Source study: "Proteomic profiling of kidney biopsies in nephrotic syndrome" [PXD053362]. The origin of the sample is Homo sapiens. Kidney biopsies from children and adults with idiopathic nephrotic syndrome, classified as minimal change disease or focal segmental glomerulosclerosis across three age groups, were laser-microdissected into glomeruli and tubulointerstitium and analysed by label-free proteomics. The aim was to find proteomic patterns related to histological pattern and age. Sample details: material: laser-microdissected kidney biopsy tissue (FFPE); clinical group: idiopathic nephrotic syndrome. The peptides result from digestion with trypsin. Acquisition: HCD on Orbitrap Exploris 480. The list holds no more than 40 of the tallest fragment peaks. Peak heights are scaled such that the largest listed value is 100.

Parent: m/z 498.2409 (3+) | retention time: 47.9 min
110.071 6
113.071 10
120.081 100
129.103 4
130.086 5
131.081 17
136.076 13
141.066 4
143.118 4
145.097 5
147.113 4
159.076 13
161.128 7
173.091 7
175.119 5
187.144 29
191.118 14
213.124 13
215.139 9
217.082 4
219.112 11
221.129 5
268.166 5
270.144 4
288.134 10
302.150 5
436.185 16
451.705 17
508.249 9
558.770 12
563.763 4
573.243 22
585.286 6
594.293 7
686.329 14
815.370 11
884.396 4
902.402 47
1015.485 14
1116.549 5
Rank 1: no confident match